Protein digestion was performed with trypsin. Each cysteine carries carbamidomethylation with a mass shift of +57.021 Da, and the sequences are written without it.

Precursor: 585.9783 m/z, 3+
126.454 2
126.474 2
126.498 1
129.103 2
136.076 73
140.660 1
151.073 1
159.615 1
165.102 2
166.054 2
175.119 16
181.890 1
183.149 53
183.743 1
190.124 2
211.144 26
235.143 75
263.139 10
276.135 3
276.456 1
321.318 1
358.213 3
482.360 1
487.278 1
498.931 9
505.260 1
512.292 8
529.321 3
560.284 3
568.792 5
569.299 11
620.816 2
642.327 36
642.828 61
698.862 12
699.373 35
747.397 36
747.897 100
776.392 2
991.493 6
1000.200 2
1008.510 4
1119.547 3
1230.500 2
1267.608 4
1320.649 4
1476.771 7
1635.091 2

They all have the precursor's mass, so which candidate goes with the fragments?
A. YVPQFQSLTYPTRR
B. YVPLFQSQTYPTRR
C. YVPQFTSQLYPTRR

Option B.

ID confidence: 99%
What each peak is:
| m/z | ion |
|---|---|
| 235.14 | a2 |
| 136.08 | imm(Y) |
| 183.15 | int. PL-CO |
| 747.40 | y12++ |
| 642.33 | y10++ |
| 211.14 | int. PL |
| 175.12 | y1 |
| 698.86 | y11++ |
| 263.14 | b2 |
| 512.29 | y4-NH3 |
| 1476.77 | y12-NH3 |
| 991.49 | y8-NH3 |
| 568.79 | y9++ |
| 1008.51 | y8 |
| 560.28 | y9-NH3++ |
| 276.14 | int. FQ |
| 529.32 | y4 |
| 358.21 | int. PLF |
| 1119.55 | y9-NH3 |